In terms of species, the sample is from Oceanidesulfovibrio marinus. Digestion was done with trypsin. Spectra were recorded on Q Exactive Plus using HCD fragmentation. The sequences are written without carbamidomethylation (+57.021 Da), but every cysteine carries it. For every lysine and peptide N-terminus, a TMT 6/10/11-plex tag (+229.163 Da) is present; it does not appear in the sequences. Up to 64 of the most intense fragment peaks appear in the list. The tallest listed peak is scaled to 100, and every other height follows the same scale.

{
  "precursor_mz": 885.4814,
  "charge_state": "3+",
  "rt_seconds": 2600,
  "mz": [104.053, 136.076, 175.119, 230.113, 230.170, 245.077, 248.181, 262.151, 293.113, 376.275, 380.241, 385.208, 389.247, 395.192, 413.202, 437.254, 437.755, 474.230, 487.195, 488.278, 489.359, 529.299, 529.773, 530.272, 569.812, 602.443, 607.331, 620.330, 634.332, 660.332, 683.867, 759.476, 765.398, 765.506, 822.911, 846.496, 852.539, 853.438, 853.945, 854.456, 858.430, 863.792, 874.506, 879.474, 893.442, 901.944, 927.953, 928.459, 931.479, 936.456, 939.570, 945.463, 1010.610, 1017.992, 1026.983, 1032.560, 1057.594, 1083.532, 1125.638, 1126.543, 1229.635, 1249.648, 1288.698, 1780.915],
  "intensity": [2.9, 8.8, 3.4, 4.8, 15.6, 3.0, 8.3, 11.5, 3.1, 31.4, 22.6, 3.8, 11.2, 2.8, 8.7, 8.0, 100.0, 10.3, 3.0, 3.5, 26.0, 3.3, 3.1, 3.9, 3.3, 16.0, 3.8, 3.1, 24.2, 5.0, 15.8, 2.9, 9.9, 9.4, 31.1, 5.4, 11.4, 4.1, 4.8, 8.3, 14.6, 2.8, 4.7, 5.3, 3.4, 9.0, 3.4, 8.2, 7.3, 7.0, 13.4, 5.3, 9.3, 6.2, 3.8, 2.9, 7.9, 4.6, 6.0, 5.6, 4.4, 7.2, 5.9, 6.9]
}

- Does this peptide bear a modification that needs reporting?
  Yes, as follows: deamidation on N4.

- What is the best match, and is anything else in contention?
  GKDN(deam)TYEVYDASSYILK (confidence 0.98)

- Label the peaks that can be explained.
  imm(Y) = 136.076 | cleaved tag = 230.170 | int YE = 293.113 | y1 = 376.275 | b3^2 = 380.241 | b4^2 = 437.755 | b5^2 = 488.278 | y2 = 489.359 | b6^2 = 569.812 | y3 = 602.443 | b7^2 = 634.332 | b8^2 = 683.867 | b3 = 759.476 | b9^2 = 765.398 | y4 = 765.506 | b10^2 = 822.911 | y5 = 852.539 | b11^2 = 858.430 | b4 = 874.506 | prec-H2O^3 = 879.474 | b12^2 = 901.944 | b13-H2O^2 = 936.456 | y6 = 939.570 | b13^2 = 945.463 | y7 = 1010.610 | b14-H2O^2 = 1017.992 | b15^2 = 1083.532 | y8 = 1125.638 | b7-H2O = 1249.648 | y9 = 1288.698 | y13 = 1780.915

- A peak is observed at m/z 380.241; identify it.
  It is b3^2 at m/z 380.241: the first 3 residues (GKD), charge 2+.